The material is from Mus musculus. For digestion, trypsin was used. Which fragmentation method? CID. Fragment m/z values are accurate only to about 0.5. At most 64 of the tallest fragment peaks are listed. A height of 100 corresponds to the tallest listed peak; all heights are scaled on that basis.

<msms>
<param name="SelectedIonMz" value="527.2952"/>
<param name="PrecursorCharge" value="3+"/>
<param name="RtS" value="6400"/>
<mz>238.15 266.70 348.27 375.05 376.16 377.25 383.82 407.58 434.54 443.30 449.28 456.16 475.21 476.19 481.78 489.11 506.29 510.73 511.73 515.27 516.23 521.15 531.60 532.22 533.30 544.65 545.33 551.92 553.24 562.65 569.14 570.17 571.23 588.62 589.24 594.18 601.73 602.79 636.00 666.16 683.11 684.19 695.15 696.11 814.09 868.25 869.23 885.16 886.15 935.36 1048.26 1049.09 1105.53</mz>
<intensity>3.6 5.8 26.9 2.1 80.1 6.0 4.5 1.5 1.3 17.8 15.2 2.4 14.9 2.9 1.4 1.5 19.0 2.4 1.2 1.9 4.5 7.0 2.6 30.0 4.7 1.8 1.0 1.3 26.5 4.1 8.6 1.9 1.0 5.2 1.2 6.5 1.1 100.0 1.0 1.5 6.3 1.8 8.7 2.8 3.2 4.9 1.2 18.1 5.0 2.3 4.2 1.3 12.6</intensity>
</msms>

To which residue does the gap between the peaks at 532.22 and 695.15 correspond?
The residue mass of tyrosine (Y) is 163.06, which matches the gap of 162.93.

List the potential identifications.
LDNLLNMAYGVK[TMT6plex], probability 0.99

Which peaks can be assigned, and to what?
mz,ion
238.15,y2++
266.70,y3++
348.27,y4++
376.16,y1
377.25,y1 isotope
383.82,y5++
443.30,b8++
449.28,y6++
456.16,b4
475.21,y2
476.19,y2 isotope
506.29,y7++
521.15,prec-H2O+++
532.22,y3
533.30,y3 isotope
553.24,b10++
562.65,y8++
569.14,b5
570.17,b5 isotope
602.79,b11++
683.11,b6
684.19,b6 isotope
695.15,y4
696.11,y4 isotope
814.09,b7
868.25,b8-NH3
869.23,b8-NH3 isotope
885.16,b8
886.15,b8 isotope
1048.26,b9
1049.09,b9 isotope
1105.53,b10

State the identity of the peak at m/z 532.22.
The ion observed at m/z 532.22 is y3. It represents the last 3 residues (GVK), charge 1+.

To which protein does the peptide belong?
ELAV-like protein 4 (Elavl4, Q61701), residues 251 to 262; it is shared, with other genes numbering 2.